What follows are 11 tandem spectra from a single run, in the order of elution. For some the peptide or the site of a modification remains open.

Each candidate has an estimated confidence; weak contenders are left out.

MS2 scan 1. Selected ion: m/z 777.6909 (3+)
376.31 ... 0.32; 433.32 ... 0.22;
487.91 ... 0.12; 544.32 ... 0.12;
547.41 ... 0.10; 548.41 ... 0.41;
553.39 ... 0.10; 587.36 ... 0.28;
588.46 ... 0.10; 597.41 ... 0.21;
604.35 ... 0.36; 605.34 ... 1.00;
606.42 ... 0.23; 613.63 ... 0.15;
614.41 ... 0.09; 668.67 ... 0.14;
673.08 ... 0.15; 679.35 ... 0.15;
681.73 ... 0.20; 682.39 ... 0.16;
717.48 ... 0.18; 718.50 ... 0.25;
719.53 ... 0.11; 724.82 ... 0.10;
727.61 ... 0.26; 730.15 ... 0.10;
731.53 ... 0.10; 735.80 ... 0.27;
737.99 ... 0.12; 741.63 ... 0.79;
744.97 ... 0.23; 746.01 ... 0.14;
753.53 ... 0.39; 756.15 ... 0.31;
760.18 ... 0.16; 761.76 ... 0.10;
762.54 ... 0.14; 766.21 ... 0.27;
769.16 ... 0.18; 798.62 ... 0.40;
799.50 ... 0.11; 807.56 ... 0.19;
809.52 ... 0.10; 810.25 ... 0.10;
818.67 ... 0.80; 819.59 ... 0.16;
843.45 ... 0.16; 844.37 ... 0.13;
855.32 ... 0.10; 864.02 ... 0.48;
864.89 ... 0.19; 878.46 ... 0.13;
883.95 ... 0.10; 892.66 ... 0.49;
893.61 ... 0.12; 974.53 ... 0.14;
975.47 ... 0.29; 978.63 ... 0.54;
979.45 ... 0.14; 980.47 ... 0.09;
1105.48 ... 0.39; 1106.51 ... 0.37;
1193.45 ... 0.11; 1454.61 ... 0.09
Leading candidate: [TMT6plex]-QGENGQMMSC[Carbamidomethyl]TC[Carbamidomethyl]LGN[Deamidated]GK[TMT6plex]
Confidence: 0.80
Close rivals: [TMT6plex]-QGEN[Deamidated]GQMMSC[Carbamidomethyl]TC[Carbamidomethyl]LGNGK[TMT6plex], 0.10
The peaks do not settle the modification site.
Neutral mass: 2330.051 Da
Labelled peaks under the best match:
605.34: y4
978.63: b16^2+
892.66: b14^2+
864.02: b13^2+
548.41: y3
798.62: b12-18^2+
1105.48: b8
376.31: y1
587.36: y4-18
727.61: b11^2+
718.50: y5
606.42: y4 13C
744.97: y11^2+
433.32: y2
807.56: b12^2+
843.45: b6
679.35: y10^2+
974.53: b7
878.46: y6
544.32: b3
719.53: y5 13C
553.39: b8^2+
588.46: y4-18 13C

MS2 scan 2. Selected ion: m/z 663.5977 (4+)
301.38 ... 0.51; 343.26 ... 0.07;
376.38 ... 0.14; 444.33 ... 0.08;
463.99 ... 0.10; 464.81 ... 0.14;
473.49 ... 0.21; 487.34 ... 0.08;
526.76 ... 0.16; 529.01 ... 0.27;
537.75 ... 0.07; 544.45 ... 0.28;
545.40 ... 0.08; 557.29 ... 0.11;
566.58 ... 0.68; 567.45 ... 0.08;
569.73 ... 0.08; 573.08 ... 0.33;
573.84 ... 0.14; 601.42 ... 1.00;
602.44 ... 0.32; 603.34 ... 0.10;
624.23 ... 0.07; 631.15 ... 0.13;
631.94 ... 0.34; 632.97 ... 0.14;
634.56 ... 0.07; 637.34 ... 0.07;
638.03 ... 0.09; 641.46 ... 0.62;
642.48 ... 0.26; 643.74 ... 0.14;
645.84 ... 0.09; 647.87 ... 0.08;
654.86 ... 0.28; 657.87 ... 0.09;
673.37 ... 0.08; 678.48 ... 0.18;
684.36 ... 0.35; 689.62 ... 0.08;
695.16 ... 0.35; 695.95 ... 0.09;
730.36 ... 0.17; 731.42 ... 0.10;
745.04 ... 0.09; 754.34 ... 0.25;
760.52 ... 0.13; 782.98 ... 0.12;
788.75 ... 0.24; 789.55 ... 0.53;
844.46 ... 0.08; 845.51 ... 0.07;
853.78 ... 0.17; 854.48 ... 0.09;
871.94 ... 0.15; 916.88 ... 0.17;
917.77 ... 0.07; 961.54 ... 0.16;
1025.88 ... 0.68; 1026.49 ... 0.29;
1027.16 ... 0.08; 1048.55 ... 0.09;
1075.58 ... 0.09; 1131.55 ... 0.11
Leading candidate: [TMT6plex]-LPQM[Oxidation]ETEGMDEGK[TMT6plex]EPQK[TMT6plex] with an M+1 precursor
Confidence: 0.95
Bonds covered: 12 of 16
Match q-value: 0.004
Neutral mass: 2650.362 Da (M+1 peak)
Labelled peaks:
601.42: y3
566.58: b8^2+
1025.88: b14^2+
301.38: y3^2+
695.16: y8^2+ or y14^3+
631.94: b9^2+
573.08: y6^2+
602.44: y3 13C
544.45: y5^2+
853.78: y11^2+
730.36: y4
376.38: y1
760.52: y9^2+
1131.55: b8
557.29: b8-18^2+
731.42: y4 13C
745.04: b11-18^2+
487.34: y2-17
844.46: b5
343.26: b1
637.34: y7^2+
537.75: b7^2+

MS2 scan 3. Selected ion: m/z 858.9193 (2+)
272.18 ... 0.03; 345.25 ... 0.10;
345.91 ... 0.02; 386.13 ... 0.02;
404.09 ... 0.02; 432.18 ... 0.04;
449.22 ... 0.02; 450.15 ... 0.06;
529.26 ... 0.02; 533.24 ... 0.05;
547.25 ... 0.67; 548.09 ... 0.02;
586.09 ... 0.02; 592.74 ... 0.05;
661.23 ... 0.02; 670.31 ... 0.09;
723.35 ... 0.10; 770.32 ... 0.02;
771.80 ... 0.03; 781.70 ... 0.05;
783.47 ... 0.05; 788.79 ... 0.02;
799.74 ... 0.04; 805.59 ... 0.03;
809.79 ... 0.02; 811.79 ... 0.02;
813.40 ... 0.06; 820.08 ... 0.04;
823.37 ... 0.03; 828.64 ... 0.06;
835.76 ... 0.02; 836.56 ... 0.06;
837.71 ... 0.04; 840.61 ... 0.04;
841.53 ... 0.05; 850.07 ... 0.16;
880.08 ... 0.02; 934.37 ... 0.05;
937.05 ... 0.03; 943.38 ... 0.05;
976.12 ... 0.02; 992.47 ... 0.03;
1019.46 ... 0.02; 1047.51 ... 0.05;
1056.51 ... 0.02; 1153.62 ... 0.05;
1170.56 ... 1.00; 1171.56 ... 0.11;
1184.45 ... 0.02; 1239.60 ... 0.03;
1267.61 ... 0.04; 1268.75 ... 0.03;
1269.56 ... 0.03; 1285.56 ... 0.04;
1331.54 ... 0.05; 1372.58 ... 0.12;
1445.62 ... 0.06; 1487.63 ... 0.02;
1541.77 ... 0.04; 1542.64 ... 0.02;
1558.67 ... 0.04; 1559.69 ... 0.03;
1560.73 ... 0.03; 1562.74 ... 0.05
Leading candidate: [TMT6plex]-DSN[Deamidated]NLC[Carbamidomethyl]LHFNPR
Confidence: 0.99
Precursor mass error: -0.7 ppm
Bonds covered: 10 of 11
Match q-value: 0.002
Neutral mass: 1715.824 Da
Labelled peaks:
1170.56: y9
547.25: b3
850.07: prec-18^2+
1372.58: y11
1171.56: y9 13C
345.25: b1
723.35: b10^2+
670.31: y5
1445.62: b10
533.24: y4
934.37: b6
1047.51: b7
1331.54: b9
1153.62: y9-17
783.47: y6
943.38: y7
1285.56: y10
432.18: b2
1267.61: y10-18
1268.75: y10-18 13C
272.18: y2
386.13: y3
1056.51: y8
529.26: b3-18
1019.46: a7
1184.45: b8
661.23: b4
548.09: b3 13C

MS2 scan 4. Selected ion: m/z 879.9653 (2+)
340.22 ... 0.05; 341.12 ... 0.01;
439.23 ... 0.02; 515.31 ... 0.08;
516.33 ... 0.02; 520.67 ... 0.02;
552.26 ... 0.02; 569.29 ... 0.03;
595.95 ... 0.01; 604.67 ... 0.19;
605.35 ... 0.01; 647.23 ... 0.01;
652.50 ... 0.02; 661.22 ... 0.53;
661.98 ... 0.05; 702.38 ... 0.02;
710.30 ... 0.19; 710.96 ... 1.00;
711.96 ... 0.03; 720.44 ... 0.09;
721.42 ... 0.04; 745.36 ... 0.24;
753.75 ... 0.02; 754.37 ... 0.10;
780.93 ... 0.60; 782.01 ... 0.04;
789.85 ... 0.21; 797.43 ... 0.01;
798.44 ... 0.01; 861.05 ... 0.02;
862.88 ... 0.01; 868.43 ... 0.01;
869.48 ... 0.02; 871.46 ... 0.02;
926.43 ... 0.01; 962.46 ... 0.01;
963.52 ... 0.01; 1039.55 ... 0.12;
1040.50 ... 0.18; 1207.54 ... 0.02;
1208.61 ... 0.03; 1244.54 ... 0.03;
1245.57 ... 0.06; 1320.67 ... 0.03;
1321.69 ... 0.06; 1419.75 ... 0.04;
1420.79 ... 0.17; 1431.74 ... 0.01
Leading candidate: [TMT6plex]-VGEPGQAGNPALVSAY
Confidence: 0.90
Precursor mass error: +0.5 ppm
Bonds covered: 5 of 15
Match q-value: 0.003
Neutral mass: 1757.916 Da
Labelled peaks:
1039.55: b9
720.44: y7
515.31: b3
340.22: y3
721.42: y7 13C
1419.75: b13
1320.67: b12
1244.54: y13
439.23: y4
516.33: b3 13C
797.43: b6

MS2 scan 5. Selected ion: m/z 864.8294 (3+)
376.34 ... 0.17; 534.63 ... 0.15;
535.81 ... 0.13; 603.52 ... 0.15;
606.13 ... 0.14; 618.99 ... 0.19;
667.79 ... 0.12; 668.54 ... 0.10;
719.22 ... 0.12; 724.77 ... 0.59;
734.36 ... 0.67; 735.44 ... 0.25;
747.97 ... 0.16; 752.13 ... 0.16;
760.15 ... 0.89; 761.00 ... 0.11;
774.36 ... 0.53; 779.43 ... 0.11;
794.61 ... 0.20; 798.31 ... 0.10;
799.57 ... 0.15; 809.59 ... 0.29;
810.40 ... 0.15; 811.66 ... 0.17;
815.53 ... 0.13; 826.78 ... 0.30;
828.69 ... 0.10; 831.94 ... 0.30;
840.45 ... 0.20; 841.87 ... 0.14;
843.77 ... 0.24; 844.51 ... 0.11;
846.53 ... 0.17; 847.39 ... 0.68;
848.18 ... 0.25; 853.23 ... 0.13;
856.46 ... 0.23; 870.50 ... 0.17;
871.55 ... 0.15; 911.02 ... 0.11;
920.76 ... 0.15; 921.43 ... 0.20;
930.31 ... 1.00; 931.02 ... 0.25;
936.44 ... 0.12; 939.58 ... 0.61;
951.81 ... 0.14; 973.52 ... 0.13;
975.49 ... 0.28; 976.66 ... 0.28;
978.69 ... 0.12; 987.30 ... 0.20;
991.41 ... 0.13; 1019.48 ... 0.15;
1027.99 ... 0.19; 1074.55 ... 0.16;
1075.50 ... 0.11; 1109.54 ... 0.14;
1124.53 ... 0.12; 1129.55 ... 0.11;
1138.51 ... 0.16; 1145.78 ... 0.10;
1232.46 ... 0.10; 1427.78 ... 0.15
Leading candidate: [TMT6plex]-LGGLTQAPGNPVLAVQIN[Deamidated]QDK[TMT6plex]
Confidence: 0.85
Close rivals: [TMT6plex]-LGGLTQAPGNPVLAVQINQ[Deamidated]DK[TMT6plex], 0.10
The peaks do not settle the modification site.
Precursor mass error: -1.0 ppm
Bonds covered: 9 of 20
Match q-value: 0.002
Neutral mass: 2591.466 Da
Labelled peaks under the best match:
930.31: b17^2+
760.15: b14^2+
847.39: y5
734.36: y4
939.58: a8
724.77: b13^2+
809.59: b15^2+
975.49: y6
735.44: y4 13C
870.50: b7
376.34: y1
1074.55: y7
799.57: b6
1109.54: b20^2+
667.79: b12^2+
978.69: b18-18^2+
1075.50: y7 13C

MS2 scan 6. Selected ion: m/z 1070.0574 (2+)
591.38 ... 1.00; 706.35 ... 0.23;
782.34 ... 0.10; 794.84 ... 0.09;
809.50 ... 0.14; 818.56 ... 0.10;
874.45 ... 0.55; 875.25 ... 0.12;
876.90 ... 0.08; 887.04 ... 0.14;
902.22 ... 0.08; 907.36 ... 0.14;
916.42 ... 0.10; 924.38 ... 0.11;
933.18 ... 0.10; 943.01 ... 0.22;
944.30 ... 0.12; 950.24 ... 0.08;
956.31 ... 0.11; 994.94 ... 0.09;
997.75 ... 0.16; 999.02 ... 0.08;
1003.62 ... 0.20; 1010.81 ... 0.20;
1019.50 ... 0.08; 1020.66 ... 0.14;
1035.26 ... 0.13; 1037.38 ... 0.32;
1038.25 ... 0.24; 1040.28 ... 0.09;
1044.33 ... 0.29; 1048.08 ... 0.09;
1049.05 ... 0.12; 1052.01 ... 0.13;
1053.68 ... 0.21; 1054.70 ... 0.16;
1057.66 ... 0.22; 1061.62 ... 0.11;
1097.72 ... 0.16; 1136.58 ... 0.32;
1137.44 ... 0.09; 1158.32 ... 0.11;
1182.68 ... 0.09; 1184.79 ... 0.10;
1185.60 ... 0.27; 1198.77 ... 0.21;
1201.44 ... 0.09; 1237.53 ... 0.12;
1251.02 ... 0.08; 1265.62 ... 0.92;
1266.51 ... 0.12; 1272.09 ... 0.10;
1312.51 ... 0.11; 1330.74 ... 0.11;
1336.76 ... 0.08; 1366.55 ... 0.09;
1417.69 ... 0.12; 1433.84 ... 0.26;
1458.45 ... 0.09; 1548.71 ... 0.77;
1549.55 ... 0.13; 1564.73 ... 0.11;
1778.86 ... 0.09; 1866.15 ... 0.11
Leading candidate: [TMT6plex]-MLTFSNNVEPAN[Deamidated]GFLVR
Confidence: 0.99
Precursor mass error: -1.4 ppm
Bonds covered: 10 of 16
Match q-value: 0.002
Neutral mass: 2138.100 Da
Labelled peaks:
591.38: y5
1265.62: b9
1548.71: b12
874.45: y8
1037.38: b7
1136.58: b8
1433.84: b11
1038.25: b7 13C
706.35: y6
1003.62: y9
809.50: b5
1549.55: b12 13C
1266.51: b9 13C
1417.69: y13
1564.73: y14
1330.74: y12
1778.86: y16
1137.44: b8 13C
1019.50: b7-18
876.90: b14^2+

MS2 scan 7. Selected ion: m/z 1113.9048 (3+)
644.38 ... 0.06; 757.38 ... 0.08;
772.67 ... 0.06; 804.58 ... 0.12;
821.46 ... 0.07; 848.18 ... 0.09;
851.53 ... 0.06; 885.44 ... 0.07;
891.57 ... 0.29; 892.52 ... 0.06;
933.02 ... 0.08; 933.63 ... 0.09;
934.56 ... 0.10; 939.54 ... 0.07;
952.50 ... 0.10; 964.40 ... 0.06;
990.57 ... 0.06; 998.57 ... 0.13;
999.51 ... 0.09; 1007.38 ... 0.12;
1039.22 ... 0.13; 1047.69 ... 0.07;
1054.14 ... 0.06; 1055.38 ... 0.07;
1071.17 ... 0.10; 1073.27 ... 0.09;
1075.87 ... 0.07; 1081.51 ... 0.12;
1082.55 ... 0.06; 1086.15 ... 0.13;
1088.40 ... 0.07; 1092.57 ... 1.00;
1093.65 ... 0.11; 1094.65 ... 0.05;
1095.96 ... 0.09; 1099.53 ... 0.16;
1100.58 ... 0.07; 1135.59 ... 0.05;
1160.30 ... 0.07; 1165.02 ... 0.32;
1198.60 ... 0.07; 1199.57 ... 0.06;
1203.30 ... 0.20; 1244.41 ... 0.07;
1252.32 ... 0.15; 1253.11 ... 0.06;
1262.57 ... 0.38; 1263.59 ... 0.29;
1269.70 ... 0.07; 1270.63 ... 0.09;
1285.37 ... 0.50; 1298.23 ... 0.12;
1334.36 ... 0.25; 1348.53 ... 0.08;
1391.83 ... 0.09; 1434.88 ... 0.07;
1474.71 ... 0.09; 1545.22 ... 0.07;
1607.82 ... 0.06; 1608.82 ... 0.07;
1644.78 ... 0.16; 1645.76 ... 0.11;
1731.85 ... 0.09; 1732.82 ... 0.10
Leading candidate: [TMT6plex]-LSEEYTFYPDAVSPLQASILQLQHGM[Oxidation]R with an M+1 precursor
Confidence: 0.98
Bonds covered: 14 of 26
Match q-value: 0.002
Neutral mass: 3338.693 Da (M+1 peak)
Labelled peaks:
1262.57: b8
1263.59: b8 13C
1644.78: b12
1099.53: b7
1039.22: y19^2+
998.57: y8
804.58: y14^2+
1081.51: b7-18
1645.76: b12 13C
1732.82: b13 13C
1071.17: b17^2+
952.50: b6
1731.85: b13
848.18: y15^2+
999.51: y8 13C
1474.71: b10
757.38: y6
1348.53: b22^2+
933.02: y17^2+
1198.60: y10
1100.58: b7 13C
1269.70: y11
885.44: y7
644.38: y5
1082.55: b7-18 13C
990.57: y18^2+
1199.57: y10 13C
851.53: b5
1607.82: y14

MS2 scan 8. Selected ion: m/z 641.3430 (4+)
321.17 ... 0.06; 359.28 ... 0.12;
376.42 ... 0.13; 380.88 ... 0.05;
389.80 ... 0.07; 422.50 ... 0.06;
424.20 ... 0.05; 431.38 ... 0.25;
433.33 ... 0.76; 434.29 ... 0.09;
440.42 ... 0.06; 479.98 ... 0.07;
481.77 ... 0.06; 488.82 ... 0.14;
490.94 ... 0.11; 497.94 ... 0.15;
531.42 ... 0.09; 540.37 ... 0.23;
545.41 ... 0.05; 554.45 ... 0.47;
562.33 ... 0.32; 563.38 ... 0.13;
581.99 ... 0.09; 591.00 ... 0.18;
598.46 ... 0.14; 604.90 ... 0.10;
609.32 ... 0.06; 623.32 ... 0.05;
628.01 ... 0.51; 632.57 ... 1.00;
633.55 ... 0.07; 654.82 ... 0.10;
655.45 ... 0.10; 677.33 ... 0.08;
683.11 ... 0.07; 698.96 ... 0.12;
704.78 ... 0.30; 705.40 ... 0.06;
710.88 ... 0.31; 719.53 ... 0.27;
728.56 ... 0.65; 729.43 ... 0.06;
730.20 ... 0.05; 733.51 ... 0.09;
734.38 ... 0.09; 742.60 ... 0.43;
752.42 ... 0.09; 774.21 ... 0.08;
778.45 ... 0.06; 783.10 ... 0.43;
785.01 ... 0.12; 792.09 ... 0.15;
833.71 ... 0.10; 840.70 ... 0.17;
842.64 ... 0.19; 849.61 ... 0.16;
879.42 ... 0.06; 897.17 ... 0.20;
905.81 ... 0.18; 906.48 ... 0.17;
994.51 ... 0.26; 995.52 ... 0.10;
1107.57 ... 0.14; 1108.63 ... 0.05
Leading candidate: [TMT6plex]-YGINTTDIFQTVDLW[Trp->Kynurenin]EGK[TMT6plex]
Confidence: 0.90
Precursor mass error: +0.4 ppm
Bonds covered: 14 of 17
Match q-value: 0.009
Neutral mass: 2561.343 Da
Labelled peaks:
433.33: y2
728.56: y10^2+
628.01: b9^2+
554.45: b8^2+
783.10: b12-18^2+
742.60: b11^2+
562.33: y3
719.53: y10-18^2+
994.51: b7
540.37: y7^2+
897.17: b14-18^2+
842.64: y12^2+
591.00: y8^2+
849.61: b13^2+
792.09: b12^2+
1107.57: b8
376.42: y1
785.01: y11^2+
359.28: y1-17
490.94: y6^2+
654.82: y9^2+
995.52: b7 13C
733.51: b11-18^2+
752.42: y4
434.29: y2 13C
677.33: b4
778.45: b5
879.42: b6
1108.63: b8 13C

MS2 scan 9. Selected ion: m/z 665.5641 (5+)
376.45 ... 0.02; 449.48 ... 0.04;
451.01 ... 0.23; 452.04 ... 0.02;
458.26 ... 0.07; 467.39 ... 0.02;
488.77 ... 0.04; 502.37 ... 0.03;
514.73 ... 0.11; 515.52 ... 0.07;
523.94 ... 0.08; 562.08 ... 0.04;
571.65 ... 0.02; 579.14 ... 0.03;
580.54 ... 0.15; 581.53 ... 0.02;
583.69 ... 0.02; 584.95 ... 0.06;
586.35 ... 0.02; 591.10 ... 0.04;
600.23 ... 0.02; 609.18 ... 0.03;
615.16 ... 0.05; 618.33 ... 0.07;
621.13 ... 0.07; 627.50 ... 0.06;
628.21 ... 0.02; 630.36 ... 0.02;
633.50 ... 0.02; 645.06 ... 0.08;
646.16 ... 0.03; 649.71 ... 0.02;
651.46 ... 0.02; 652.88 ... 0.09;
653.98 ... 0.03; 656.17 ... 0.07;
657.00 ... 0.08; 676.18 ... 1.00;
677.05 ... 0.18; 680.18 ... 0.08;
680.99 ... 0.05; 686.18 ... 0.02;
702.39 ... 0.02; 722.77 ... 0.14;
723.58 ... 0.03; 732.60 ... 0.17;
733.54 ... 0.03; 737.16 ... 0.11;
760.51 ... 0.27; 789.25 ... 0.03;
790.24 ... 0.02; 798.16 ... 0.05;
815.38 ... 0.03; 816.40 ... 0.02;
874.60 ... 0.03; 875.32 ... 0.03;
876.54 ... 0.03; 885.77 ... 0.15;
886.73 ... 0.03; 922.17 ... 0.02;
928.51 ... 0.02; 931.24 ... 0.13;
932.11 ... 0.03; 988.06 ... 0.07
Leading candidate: [TMT6plex]-DGNASGTTLLEALDC[Carbamidomethyl]ILPPTRPTDK[TMT6plex]PL
Confidence: 0.90
Precursor mass error: -0.2 ppm
Bonds covered: 6 of 26
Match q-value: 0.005
Neutral mass: 3322.784 Da
Labelled peaks:
676.18: y10^2+
760.51: y18^3+
732.60: y11^2+
580.54: b10^2+
722.77: y17^3+
931.24: b16^2+
737.16: b13^2+
645.06: b11^2+
815.38: b7-17
816.40: b7-17 13C

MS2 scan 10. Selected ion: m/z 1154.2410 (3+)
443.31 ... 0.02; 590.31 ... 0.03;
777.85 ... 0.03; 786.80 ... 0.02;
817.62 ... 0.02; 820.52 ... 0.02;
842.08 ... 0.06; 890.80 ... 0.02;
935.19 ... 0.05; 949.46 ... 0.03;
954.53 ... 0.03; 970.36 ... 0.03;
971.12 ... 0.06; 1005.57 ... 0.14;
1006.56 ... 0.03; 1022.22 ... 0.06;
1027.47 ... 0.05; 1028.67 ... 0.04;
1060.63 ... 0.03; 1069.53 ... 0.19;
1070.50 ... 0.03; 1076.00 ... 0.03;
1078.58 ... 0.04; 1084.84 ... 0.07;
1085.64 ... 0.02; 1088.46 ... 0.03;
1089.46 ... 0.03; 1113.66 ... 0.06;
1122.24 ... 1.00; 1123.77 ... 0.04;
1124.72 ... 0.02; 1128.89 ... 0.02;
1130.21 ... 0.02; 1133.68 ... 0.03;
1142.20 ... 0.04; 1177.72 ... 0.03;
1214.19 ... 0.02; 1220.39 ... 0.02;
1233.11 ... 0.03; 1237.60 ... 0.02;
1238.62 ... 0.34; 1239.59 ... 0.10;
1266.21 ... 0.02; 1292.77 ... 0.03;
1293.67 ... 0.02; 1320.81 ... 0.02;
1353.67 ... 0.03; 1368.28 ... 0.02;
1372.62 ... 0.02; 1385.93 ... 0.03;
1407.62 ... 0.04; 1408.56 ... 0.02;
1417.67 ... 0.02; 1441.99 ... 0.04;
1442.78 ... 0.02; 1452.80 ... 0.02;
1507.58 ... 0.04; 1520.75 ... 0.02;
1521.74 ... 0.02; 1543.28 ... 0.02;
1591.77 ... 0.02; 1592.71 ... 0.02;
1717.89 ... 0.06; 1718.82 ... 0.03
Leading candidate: [TMT6plex]-TEWEALELTDHQWALDDVEEELMAK[TMT6plex] with an M+1 precursor
Confidence: 0.98
Bonds covered: 12 of 24
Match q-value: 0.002
Neutral mass: 3459.701 Da (M+1 peak)
Labelled peaks:
842.08: b12^2+
1022.22: y15^2+
935.19: b13^2+
1078.58: y7
1142.20: b17^2+
1292.77: y9
777.85: b11^2+
949.46: y6
970.36: b14^2+
1088.46: b7
1521.74: y11 13C
1320.81: b20^2+
1520.75: y11
1130.21: y17^2+
1417.67: b10
1591.77: y12
820.52: y5
1293.67: y9 13C
1592.71: y12 13C

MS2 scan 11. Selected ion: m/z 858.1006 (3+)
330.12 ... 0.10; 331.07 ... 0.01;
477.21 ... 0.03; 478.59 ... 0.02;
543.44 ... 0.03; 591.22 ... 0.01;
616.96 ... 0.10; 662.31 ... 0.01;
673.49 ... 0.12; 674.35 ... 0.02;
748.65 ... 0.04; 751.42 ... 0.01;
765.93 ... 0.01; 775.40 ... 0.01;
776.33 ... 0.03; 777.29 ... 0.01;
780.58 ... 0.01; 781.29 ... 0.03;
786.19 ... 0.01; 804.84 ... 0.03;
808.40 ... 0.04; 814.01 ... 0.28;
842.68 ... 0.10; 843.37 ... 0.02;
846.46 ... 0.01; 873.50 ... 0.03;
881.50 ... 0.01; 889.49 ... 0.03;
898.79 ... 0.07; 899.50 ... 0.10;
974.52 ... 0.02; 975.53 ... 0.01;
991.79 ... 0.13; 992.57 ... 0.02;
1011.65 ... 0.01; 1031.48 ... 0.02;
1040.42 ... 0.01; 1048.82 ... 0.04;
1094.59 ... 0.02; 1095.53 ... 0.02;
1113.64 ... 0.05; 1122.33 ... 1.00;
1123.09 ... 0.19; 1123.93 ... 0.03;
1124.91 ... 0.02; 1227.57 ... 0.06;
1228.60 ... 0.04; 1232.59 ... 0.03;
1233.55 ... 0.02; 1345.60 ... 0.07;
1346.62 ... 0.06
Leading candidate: [TMT6plex]-MYSYVTEELPQLINANFPVD
Confidence: 0.90
Precursor mass error: +1.2 ppm
Bonds covered: 8 of 19
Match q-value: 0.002
Neutral mass: 2571.280 Da
Labelled peaks:
1122.33: b17^2+
991.79: b15^2+
673.49: b9^2+
842.68: b12^2+
616.96: b8^2+
330.12: y3
1345.60: b9
1227.57: y11
1346.62: b9 13C
1228.60: y11 13C
1232.59: b8
873.50: b5
776.33: y7
477.21: y4
889.49: y8
1233.55: b8 13C
777.29: y7 13C

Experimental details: The biological source of the sample is Homo sapiens. Proteins were subjected to digestion with trypsin. Spectra from Orbitrap Fusion Lumos, fragmentation method CID. Fragments were measured at unit resolution, so match them within 0.5 m/z.